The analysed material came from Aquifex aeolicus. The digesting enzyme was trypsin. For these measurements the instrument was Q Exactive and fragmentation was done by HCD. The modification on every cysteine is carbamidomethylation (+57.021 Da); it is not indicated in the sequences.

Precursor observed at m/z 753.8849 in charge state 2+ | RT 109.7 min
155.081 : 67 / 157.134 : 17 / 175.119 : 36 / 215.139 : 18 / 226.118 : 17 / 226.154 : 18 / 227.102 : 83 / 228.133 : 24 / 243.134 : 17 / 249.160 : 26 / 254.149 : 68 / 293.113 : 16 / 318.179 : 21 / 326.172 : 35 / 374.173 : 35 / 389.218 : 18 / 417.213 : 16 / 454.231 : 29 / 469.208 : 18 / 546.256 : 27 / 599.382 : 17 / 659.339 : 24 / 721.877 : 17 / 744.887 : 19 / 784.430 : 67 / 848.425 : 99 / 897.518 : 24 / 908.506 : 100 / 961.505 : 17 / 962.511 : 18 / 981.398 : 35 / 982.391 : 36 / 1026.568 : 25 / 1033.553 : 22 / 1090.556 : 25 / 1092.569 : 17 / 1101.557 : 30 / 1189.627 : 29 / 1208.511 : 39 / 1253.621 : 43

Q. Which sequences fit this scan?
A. {"PGVYELPM(+15.99)NTTLR": 0.99}

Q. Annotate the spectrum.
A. b2 155.081, y1 175.119, a3 226.154, b3 254.149, a4 389.218, b4 417.213, b5 546.256, b6 659.339, precursor-H2O^2 744.887, y7-CH4SO 784.430, y7 848.425, y8-CH4SO 897.518, y8 961.505, y8 13C 962.511, y9 1090.556, y10-CH4SO 1189.627, y10 1253.621

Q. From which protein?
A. NADH-quinone oxidoreductase subunit F (nuoF, O66841), residues 261 to 273.

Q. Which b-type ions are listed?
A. b2, b3, b4, b5 and b6.

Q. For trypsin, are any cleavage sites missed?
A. Zero missed sites.

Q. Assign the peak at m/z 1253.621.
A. The peak at m/z 1253.621 is the ion y10, which here means the last 10 residues (YELPMNTTLR), charge 1+.